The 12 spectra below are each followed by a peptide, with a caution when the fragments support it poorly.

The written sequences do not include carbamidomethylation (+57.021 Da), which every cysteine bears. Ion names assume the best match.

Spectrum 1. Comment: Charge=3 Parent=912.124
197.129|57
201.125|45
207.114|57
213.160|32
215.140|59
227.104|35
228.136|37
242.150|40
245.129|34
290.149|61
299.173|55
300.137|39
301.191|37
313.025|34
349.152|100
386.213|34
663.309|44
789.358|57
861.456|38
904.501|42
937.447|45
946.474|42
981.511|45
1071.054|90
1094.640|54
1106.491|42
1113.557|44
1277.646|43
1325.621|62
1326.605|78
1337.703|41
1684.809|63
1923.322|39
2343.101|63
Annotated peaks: no ion series assigned
Peptide matches: no confident match

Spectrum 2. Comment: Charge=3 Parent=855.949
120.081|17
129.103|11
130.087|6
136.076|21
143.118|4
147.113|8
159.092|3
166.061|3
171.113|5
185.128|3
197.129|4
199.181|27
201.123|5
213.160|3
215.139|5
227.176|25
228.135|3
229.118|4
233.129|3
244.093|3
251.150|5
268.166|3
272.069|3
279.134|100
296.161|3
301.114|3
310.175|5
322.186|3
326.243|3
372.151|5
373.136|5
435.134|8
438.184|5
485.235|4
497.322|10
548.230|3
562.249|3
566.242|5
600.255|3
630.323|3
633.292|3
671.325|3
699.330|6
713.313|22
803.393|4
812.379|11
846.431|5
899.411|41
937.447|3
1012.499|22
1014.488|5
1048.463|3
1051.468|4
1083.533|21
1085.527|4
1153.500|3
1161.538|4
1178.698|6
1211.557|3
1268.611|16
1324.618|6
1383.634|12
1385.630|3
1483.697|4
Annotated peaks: no ion series assigned
Peptide matches: unidentified

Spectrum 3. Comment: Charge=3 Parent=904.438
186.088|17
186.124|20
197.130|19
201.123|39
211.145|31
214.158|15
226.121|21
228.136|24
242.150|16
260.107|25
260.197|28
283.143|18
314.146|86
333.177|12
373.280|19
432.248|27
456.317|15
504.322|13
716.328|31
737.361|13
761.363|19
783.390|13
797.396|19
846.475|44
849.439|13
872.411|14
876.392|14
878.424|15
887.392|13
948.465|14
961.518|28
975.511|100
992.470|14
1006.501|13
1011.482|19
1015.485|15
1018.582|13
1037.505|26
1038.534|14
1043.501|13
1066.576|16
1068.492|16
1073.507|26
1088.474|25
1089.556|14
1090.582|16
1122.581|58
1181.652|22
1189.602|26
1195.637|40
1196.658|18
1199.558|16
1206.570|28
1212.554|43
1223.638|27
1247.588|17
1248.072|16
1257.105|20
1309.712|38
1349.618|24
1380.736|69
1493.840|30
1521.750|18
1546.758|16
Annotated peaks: [(260.20, "y2+"), (373.28, "y3+"), (504.32, "y4+"), (846.48, "y7+"), (975.51, "y8+"), (1122.58, "y9+"), (1223.64, "y10+"), (201.12, "b2+"), (1521.75, "y13-NH3+"), (761.36, "y13-NH3++"), (1247.59, "y21-NH3++"), (992.47, "b9-H2O+")]
Peptide matches:
* VTSYIPHPDYNSNTFENDIMLLK - 90%
Mods: none | Monoisotopic mass: 2710.2949 Da | Backbone bonds with an ion: 8 of 22 | Stretches of unproven order: V1-T2, S3-N13, N17-I19, L22-K23

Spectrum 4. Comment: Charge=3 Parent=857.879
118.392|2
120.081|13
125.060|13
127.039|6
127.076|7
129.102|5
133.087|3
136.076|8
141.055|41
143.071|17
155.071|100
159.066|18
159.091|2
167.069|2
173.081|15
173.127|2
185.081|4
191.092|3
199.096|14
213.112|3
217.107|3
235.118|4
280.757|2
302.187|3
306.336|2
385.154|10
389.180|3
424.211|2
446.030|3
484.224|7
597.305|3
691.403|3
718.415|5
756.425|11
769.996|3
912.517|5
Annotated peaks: no ion series assigned
Peptide matches: no reliable match

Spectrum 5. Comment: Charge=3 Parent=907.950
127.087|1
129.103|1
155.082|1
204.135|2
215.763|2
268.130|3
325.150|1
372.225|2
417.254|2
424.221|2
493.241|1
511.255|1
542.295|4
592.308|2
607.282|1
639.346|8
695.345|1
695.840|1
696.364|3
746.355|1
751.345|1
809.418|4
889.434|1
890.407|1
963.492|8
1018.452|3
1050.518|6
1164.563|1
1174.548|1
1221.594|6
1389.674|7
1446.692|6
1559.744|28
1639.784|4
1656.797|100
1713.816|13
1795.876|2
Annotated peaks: no ion series assigned
Peptide matches: unassigned

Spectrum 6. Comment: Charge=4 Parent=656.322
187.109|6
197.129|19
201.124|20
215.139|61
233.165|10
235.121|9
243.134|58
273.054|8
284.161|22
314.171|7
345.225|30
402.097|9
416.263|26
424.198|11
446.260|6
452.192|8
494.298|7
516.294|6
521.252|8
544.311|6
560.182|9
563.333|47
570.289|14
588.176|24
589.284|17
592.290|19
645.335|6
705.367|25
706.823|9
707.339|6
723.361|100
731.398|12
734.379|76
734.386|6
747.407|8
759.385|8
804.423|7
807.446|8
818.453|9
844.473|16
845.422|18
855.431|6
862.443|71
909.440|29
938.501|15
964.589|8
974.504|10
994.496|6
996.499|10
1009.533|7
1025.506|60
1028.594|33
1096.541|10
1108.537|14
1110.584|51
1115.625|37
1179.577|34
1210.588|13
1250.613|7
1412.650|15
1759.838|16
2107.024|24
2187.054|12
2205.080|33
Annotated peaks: no ion series assigned
Peptide matches: none found

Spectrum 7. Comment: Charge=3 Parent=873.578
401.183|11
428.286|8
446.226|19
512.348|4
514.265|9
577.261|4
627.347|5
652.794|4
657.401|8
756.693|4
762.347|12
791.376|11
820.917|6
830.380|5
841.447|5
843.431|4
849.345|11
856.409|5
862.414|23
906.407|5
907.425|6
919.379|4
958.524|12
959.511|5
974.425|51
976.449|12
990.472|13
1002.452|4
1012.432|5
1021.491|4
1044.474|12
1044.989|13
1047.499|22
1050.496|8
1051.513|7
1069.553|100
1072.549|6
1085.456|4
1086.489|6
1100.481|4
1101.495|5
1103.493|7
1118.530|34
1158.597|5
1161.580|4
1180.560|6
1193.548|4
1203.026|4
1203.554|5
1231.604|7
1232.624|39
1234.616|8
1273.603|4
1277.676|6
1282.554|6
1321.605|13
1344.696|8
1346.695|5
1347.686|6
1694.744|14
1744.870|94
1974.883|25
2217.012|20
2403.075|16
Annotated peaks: no ion series assigned
Peptide matches: no confident match

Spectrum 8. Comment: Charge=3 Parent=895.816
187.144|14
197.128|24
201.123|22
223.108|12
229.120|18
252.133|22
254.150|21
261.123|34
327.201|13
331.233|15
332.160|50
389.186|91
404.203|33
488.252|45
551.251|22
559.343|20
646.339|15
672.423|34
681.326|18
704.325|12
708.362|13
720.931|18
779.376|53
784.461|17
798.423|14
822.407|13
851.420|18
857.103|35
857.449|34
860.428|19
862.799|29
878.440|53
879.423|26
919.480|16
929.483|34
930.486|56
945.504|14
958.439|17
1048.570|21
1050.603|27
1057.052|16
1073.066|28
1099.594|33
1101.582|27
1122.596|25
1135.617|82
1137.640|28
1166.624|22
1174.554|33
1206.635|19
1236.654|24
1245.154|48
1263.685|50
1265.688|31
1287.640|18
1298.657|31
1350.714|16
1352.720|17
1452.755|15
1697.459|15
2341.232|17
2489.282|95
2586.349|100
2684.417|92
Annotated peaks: no ion series assigned
Peptide matches: no peptide assigned

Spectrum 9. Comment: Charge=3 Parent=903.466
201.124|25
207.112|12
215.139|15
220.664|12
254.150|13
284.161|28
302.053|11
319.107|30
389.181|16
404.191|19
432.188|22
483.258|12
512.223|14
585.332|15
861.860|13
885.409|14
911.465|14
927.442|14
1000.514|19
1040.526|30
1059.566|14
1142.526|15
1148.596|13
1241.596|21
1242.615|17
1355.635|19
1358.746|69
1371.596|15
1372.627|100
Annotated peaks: no ion series assigned
Peptide matches: unknown

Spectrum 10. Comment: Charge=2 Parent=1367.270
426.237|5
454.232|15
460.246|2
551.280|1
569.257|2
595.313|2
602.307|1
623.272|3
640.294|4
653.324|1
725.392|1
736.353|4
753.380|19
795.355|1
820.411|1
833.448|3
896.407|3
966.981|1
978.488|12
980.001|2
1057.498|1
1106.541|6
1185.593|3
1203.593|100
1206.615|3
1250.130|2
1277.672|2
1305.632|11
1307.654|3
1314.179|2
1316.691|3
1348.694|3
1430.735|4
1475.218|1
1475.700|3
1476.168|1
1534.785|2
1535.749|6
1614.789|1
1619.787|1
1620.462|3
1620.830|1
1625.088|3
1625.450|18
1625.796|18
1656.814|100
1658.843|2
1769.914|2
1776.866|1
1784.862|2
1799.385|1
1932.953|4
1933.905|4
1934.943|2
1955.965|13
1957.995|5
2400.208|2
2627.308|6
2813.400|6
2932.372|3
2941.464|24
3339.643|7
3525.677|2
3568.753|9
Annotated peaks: no ion series assigned
Peptide matches: no confident match

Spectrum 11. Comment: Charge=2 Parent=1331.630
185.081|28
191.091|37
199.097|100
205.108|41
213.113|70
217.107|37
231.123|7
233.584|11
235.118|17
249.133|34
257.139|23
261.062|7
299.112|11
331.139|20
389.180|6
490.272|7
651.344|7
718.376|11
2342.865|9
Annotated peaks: no ion series assigned
Peptide matches: no peptide assigned

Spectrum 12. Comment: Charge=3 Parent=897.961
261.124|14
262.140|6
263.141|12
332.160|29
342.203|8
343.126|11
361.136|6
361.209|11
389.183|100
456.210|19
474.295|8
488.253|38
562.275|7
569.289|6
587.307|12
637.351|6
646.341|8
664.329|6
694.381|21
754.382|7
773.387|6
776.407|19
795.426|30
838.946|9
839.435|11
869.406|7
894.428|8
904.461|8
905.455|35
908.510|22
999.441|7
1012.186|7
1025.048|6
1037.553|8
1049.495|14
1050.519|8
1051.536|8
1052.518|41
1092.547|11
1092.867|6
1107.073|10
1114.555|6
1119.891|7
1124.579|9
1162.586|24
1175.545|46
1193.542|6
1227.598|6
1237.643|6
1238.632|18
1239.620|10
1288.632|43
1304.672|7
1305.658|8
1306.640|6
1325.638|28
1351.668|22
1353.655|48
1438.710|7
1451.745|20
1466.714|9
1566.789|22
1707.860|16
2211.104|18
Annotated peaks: no ion series assigned
Peptide matches: unidentified

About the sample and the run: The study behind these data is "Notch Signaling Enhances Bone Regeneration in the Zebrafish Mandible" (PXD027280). The sample under study is from Danio rerio. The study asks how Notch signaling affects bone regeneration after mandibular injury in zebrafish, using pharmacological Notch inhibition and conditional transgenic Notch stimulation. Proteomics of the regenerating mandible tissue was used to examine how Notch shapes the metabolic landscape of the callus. Digestion enzyme: trypsin. Measurements were performed with Q Exactive HF as the instrument. The software merged each recognised isotope cluster into one peak at charge 1.